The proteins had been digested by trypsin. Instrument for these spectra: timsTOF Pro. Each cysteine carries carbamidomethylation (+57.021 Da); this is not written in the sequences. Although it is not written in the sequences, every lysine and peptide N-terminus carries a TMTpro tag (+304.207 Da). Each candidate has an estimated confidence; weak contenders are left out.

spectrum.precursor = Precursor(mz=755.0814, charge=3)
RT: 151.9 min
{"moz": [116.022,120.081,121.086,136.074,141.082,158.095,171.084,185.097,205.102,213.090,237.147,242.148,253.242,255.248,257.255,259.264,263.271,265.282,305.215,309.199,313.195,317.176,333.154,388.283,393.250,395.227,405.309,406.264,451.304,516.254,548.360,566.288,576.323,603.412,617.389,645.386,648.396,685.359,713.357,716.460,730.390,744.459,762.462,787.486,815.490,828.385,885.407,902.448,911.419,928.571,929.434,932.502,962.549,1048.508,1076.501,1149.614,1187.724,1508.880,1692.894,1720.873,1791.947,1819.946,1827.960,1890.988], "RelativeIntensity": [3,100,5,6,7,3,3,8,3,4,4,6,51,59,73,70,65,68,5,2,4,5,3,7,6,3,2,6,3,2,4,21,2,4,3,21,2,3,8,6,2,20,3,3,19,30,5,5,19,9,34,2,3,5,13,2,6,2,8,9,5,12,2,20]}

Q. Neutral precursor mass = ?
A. From (m/z − 1.00728) × 3 we get 2262.222 Da.

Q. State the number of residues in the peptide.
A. It contains 14 residues.

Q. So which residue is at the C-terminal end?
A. L/I (leucine or isoleucine).

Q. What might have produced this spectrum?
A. TCFDTFPDKVAIQL (confident)

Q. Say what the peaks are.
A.
  120.081 imm F
  121.086 imm F isotope
  242.148 y2-18
  305.215 intact tag
  406.264 b1
  566.288 b2
  603.412 int KVA
  645.386 int PDK
  685.359 a3
  713.357 b3
  744.459 int PDKV
  815.490 int PDKVA
  828.385 b4
  911.419 b5-18
  928.571 int PDKVAI
  929.434 b5
  1048.508 a6
  1076.501 b6
  1187.724 y8
  1692.894 a9
  1720.873 b9
  1791.947 a10
  1819.946 b10
  1890.988 b11

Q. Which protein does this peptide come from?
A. Alpha-1,4 glucan phosphorylase (Pygb, A0A3L7HE11), residues 325 to 338 (not unique: other genes encoding it, 1).

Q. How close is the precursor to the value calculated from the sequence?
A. Since the calculated m/z is 755.0811, the error works out to +0.4 ppm.

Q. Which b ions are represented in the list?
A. b1, b2, b3, b4, b5, b6, b9, b10 and b11.

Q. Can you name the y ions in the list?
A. y8.